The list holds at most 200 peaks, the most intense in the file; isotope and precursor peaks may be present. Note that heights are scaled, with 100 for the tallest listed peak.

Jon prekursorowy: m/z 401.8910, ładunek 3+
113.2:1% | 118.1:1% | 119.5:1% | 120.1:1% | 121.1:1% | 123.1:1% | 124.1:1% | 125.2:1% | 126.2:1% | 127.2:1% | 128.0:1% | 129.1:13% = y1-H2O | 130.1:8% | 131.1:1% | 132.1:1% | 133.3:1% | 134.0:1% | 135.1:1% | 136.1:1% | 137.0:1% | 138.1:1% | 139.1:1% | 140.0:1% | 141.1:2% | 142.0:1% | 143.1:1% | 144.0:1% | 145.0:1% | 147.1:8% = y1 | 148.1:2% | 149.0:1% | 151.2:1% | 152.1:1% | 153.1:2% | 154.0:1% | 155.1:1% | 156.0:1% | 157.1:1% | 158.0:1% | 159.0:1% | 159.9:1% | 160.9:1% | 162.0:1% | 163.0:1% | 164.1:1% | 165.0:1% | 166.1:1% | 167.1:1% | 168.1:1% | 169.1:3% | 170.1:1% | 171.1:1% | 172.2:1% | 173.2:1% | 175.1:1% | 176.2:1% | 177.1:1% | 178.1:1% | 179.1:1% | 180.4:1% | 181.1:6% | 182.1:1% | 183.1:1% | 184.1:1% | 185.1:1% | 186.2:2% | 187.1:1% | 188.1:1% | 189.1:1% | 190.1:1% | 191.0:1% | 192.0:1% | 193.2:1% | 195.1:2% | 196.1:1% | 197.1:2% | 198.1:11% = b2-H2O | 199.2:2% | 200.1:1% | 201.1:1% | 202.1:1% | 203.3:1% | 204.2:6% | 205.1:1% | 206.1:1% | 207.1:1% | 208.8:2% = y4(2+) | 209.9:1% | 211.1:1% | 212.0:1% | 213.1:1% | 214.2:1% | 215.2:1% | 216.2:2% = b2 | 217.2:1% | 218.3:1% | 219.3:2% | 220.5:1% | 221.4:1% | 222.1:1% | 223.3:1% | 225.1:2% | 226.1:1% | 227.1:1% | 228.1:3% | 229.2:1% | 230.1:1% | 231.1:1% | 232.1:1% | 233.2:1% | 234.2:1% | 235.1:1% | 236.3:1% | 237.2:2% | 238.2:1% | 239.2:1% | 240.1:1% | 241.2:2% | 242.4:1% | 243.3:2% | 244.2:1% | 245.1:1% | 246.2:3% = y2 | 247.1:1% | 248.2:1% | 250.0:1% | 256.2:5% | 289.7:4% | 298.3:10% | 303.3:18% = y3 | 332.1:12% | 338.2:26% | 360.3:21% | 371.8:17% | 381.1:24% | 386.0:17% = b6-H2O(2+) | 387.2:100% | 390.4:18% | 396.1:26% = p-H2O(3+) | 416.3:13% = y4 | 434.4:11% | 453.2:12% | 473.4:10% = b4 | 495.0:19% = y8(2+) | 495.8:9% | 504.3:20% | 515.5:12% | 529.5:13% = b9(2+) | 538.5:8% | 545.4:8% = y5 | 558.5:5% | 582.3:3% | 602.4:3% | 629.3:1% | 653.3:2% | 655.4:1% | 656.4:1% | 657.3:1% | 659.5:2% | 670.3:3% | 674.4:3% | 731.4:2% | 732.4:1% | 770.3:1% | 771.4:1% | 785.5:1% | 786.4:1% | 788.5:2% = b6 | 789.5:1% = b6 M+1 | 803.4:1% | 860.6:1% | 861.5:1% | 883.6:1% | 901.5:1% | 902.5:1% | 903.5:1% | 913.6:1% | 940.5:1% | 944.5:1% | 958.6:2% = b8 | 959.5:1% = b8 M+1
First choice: SKKEE(cam)ELGVK
Confidence: low, 45%
Lower-ranked matches: SKKE(cam)EELGVK (very low, 15%); SKKEEE(cam)LGVK (very low, 10%); SKK(cam)EEELGVK (very low, 5%)
Neutral mass: 1202.651 Da

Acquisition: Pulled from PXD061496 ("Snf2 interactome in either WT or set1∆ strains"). Origin (species): Saccharomyces cerevisiae. Sample conditions: material: Snf2-GFP affinity purification; extract: GFP nanobody pull-down, in-gel trypsin digest. Digest: trypsin. MS/MS acquired on Orbitrap Fusion. Fragment masses are of low resolution, good to about 0.5 m/z.